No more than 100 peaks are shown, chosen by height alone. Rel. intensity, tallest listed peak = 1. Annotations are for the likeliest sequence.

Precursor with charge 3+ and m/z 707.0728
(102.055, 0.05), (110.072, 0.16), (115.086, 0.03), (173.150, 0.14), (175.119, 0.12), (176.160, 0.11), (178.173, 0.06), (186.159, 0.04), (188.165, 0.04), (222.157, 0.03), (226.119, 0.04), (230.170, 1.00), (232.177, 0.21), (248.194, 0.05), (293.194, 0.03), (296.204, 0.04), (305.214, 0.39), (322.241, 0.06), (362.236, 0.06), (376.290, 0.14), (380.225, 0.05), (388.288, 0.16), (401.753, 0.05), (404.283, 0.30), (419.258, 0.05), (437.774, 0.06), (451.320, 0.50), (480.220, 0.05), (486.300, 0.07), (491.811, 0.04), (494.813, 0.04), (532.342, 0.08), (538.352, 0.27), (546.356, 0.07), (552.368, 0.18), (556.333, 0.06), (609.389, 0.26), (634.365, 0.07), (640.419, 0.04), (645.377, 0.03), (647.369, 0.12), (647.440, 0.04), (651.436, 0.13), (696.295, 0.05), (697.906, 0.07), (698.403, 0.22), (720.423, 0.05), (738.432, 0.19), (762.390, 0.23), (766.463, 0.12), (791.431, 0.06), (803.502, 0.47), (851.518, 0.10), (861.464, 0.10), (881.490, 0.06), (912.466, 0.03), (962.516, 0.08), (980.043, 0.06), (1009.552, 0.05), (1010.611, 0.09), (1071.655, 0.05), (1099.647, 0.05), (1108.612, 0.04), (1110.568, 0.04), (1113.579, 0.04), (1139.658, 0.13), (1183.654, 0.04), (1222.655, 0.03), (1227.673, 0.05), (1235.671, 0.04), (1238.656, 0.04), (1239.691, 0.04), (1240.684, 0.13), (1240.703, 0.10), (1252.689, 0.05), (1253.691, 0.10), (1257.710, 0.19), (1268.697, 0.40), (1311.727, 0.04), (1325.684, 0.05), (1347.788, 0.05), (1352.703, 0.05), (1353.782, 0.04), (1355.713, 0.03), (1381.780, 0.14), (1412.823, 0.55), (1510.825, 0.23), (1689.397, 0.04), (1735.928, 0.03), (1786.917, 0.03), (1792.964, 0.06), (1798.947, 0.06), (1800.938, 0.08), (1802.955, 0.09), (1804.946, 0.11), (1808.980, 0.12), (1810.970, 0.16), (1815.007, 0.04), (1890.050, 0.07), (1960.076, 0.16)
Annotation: 102.06: imm(E), 305.21: whole tag, 362.24: b1, 451.32: y1, 538.35: y2, 609.39: y3, 720.42: y4-H2O, 738.43: y4, 791.43: b9²⁺, 851.52: y5, 1010.61: b4, 1139.66: b5, 1240.70: a6, 1268.70: b6, 1325.68: y9, 1353.78: a7, 1381.78: b7, 1510.83: b8
Proposed sequence: [+304.2071]-GK[+304.2071]SEEELEASK[+304.2071]
P(correct): 99%
Calculated monoisotopic mass: 2118.1990 Da; Error: -1.1 ppm; Backbone bonds with an ion: 9 of 10; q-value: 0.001; From protein: [F-actin]-monooxygenase MICAL3 (MICAL3, Q7RTP6); Residues: 975-985; Organism: Homo sapiens; Precursor neutral mass: 2118.197 Da; Order not shown by the fragments: S3-E4

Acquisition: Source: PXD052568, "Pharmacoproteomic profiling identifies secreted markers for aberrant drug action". The sample was sourced from Homo sapiens. Experimental condition: strain: HepaRG. Digestion protease: trypsin.